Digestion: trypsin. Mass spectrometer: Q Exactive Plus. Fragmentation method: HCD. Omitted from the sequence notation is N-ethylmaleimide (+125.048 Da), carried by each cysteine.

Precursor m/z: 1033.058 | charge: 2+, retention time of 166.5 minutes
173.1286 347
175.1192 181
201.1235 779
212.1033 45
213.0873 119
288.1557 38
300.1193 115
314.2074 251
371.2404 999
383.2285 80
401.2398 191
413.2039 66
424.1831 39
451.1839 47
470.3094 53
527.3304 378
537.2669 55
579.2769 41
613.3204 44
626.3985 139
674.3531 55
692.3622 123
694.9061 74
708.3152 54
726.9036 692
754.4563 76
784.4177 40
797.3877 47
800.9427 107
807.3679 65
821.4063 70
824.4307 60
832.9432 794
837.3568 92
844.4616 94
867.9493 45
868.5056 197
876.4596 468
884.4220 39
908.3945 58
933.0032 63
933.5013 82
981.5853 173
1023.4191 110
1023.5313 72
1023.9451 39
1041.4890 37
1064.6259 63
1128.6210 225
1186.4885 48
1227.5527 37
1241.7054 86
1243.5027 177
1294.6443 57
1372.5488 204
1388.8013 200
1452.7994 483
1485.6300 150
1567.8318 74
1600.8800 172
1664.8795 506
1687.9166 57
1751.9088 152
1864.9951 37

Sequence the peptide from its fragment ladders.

Precursor neutral mass is 2064.101 Da (m/z 1033.058, charge state 2+).

y ladder from the C-terminus, baseline water + proton = 19.018:
y1 175.1192: +156.1014 = R
y3 371.2404: +196.1212 = perhaps P + V (order unknown)
y4 470.3094: +99.0690 = V
y5 527.3304: +57.0210 = G
y6 626.3985: +99.0681 = V
y7 754.4563: +128.0578 = Q
y8 868.5056: +114.0493 = N
y9 981.5853: +113.0797 = L/I
y10 1128.6210: +147.0357 = M(+15.99)
y11 1241.7054: +113.0844 = L/I
y13 1452.7994: +211.0940 = perhaps N + P (order unknown)
y14 1567.8318: +115.0324 = D
y15 1664.8795: +97.0477 = P
y16 1751.9088: +87.0293 = S
y17 1864.9951: +113.0863 = L/I
Going from the last y ion to the whole peptide (MH+): 200.11 = perhaps L/I + S, or T + V (order unknown)

b series read N-terminus first; origin at a proton (1.007):
b2 201.1235: +200.1162 = perhaps L/I + S, or T + V (order unknown)
b3 314.2074: +113.0839 = L/I
b4 401.2398: +87.0324 = S
b6 613.3204: +212.0806 = perhaps D + P (order unknown)

These steps get as far as [200.1162]LSPD[211.0940]LM(ox)LNQVGV[196.1212]R, leaving the gaps open. L is written for L/I.

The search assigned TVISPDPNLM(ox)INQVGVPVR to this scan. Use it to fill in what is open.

200.1162: TV, 200.116 by calculation
211.0940: PN, 211.096 by calculation
196.1212: PV, 196.121 by calculation
Its calculated mass is 2064.104 Da, and the precursor gives 2064.101.

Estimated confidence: almost certain, 99%
Explained peaks:
175.1192  y1 +R
371.2404  y3 +PV
470.3094  y4 +V
527.3304  y5 +G
626.3985  y6 +V
754.4563  y7 +Q
868.5056  y8 +N
981.5853  y9 +I
1128.6210  y10 +M(ox)
1241.7054  y11 +L
1452.7994  y13 +PN
726.9036  y13 2+
1567.8318  y14 +D
784.4177  y14 2+
1664.8795  y15 +P
832.9432  y15 2+
1751.9088  y16 +S
876.4596  y16 2+
1864.9951  y17 +I
933.0032  y17 2+
201.1235  b2 +TV
314.2074  b3 +I
401.2398  b4 +S
613.3204  b6 +PD
1064.6259  y10-CH4SO
1388.8013  y13-CH4SO
694.9061  y13-CH4SO 2+
1600.8800  y15-CH4SO
800.9427  y15-CH4SO 2+
1687.9166  y16-CH4SO
844.4616  y16-CH4SO 2+
867.9493  y16-NH3 2+
383.2285  b4-H2O
692.3622  b7-H2O
1294.6443  b12-NH3
173.1286  a2
212.1033  internal PN
213.0873  internal PD
300.1193  internal SPD
413.2039  internal ISPD
424.1831  internal PDPN
537.2669  internal PDPNL
933.5013  y17 2+ isotope